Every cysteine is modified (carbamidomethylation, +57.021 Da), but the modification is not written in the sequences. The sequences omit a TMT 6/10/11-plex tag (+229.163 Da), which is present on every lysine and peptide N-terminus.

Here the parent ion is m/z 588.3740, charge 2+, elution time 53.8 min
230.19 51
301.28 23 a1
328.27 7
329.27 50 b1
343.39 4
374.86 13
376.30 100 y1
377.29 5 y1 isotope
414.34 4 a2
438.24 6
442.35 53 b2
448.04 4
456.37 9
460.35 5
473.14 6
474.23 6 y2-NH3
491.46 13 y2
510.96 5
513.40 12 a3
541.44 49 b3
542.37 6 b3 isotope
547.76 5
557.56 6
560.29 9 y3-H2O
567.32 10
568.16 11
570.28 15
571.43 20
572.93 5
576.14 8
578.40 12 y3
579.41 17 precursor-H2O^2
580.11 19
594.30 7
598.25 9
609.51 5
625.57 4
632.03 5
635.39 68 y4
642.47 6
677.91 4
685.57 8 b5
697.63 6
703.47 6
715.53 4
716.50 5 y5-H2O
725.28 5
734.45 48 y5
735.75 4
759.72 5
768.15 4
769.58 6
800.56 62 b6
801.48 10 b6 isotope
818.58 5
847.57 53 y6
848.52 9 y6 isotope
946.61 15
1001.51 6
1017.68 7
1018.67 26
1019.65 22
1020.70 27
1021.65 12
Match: VLVGSDK, probability 0.99
Modified residues: only the fixed ones; Calculated mass: 1174.7327 Da; Precursor error: +0.6 ppm; Matched intensity: 60%; Protein: Integrin alpha-4 (Itga4, Q00651); Organism: Mus musculus; Observed mass: 1174.733 Da

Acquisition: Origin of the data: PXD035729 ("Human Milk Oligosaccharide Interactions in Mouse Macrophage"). The analysed material came from Mus musculus. Conditions of this sample: strain: RAW 264.7; material: macrophage cells; extract: streptavidin enrichment of probe-crosslinked proteins. Digestion enzyme: trypsin. How were the ions fragmented? By CID. Fragment masses are of low resolution, good to about 0.5 m/z.